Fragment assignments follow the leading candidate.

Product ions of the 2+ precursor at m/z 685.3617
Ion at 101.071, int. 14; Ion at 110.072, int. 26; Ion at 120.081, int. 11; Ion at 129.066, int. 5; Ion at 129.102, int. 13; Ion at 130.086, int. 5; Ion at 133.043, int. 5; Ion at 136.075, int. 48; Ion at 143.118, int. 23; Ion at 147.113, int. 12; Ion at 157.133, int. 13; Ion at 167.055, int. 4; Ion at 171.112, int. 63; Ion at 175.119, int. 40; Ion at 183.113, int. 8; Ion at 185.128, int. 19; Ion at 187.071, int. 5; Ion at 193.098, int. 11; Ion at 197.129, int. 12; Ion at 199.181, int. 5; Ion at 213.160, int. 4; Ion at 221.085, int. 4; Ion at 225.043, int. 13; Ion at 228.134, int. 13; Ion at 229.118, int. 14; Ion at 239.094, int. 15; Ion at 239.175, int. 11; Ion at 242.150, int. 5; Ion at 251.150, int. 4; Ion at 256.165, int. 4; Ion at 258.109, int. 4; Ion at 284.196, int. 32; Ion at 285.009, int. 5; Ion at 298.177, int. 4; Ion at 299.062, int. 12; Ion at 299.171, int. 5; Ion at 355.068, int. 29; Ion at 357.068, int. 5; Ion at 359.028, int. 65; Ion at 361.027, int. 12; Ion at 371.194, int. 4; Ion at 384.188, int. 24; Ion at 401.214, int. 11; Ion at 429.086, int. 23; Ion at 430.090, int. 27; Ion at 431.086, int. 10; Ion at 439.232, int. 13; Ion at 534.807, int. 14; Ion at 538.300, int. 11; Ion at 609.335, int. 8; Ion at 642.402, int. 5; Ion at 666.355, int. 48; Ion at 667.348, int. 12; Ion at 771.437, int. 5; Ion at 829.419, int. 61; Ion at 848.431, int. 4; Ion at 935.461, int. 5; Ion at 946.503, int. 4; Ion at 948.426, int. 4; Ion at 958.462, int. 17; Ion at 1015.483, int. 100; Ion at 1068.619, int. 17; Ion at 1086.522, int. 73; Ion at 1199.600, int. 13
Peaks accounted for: y1 +R 175.119; y3 +TY 439.232; y4 +V 538.300; y5 +A 609.335; y6 +G 666.355; y7 +Y 829.419; y8 +E 958.462; y9 +G 1015.483; y10 +A 1086.522; y11 +L 1199.600; b2 +VA 171.112; b3 +L 284.196; a2 143.118; int. AG-CO 101.071; int. AG 129.066; int. AL-CO 157.133; int. AL 185.128; int. GE 187.071; int. GAV 228.134; int. LAG 242.150; int. ALA 256.165; int. AGE 258.109; int. LAGE 371.194; immonium Y 136.075
Candidate: VALAGEYGAVTYR
Match confidence: confident, 99%
PTMs: none
Chemical formula: C62H96N16O19
Theoretical neutral mass: 1368.7038 Da
Error: +3.7 ppm

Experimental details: Taxon: Homo sapiens. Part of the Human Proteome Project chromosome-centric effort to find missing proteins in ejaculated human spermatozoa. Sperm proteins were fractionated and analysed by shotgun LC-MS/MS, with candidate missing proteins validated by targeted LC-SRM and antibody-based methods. The sample: material: ejaculated spermatozoa. Digestion of the proteins employed trypsin. The experiment used HCD for fragmentation.